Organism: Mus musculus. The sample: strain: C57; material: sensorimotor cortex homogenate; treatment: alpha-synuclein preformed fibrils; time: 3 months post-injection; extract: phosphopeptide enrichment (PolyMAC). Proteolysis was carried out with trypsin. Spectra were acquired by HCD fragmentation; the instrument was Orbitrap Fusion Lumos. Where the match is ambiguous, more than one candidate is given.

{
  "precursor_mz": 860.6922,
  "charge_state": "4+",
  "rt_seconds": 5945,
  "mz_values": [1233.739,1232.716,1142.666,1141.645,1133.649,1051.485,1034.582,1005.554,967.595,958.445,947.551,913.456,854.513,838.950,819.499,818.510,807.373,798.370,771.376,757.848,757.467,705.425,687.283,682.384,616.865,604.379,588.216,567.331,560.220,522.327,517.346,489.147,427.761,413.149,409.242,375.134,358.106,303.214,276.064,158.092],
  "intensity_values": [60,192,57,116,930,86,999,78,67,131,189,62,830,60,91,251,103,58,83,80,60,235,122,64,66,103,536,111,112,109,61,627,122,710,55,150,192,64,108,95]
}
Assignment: NAPTPQEFKEGEDAVIVC[+57.0215]DVVSSLPPTIIWK
Certainty: uncertain, 60%
Alternatives: none of these (uncertain, 40%)
Observed mass: 3438.740 Da
Fragment assignments: y6 = 757.467, y7 = 854.513, y7++ = 427.761, y8 = 967.595, y10 = 1141.645, b14++ = 757.848, b15++ = 807.373, b17++ = 913.456, b15-H2O++ = 798.370, a2 = 158.092